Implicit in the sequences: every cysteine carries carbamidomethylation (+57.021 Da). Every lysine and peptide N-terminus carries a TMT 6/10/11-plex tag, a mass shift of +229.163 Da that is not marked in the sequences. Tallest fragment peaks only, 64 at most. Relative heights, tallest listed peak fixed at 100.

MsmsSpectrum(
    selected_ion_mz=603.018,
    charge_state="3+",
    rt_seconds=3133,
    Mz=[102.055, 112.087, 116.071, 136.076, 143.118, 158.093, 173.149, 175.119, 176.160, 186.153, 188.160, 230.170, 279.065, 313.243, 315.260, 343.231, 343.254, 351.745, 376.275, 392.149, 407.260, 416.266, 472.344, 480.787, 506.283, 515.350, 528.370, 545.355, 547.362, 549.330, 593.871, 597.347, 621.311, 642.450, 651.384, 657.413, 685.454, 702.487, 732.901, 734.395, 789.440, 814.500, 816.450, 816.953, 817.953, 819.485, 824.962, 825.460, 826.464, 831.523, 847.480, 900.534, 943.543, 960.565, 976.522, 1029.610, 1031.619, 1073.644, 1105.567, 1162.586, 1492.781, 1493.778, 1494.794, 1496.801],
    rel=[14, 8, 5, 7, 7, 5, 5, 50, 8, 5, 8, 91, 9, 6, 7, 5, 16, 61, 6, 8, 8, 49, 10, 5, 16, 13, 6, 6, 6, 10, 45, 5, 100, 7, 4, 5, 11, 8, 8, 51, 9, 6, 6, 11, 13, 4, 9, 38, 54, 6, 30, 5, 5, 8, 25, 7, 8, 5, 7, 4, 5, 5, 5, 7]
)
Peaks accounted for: 102.055: immonium E, 112.087: immonium R-NH3, 158.093: y1-NH3, 175.119: y1, 230.170: intact tag, 279.065: internal M[Dioxidation]D, 315.260: a1, 343.231: y4-NH3++, 343.254: b1, 351.745: y4++, 392.149: internal M[Dioxidation]DL, 407.260: y5-H2O++, 416.266: y5++, 480.787: y6++, 506.283: b2, 515.350: y2-NH3, 528.370: internal GLK, 593.871: y8++, 597.347: prec-NH3+++, 621.311: b3, 651.384: y9++, 657.413: internal EGLK, 685.454: y4-NH3, 702.487: y4, 732.901: y10++, 734.395: b4, 814.500: y5-NH3, 819.485: a5, 831.523: y5, 847.480: b5, 943.543: y6-NH3, 960.565: y6, 976.522: b6, 1073.644: y7, 1105.567: b7, 1162.586: b8
Rank 1: LM[Dioxidation]DLLEEGLKR
Posterior probability: 0.90
Chemical formula: C73[13C]8H141N17[15N]2O24S
Calculated monoisotopic mass: 1806.0327 Da
Share of listed intensity explained: 72%
Cleavages seen: 9 of 10
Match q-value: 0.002
From protein: Arginine--tRNA ligase, cytoplasmic (Rars1, Q9D0I9)
Position in protein: 462-472
Taxon: Mus musculus
Precursor neutral mass: 1806.032 Da
Stretches of unproven order: L9-K10

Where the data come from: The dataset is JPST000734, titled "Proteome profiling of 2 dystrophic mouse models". The sample was prepared from Mus musculus. Sample conditions: strain: C57BL/6 background; material: tibialis anterior muscle; health: mixed: healthy and Duchenne muscular dystrophy models; multiplexed genotypes: wild type, mdx, mdx52 (3 mice each); fraction: IEF fraction 65. Protein cleavage by trypsin. Fragmentation was carried out by HCD, with Q Exactive as the instrument.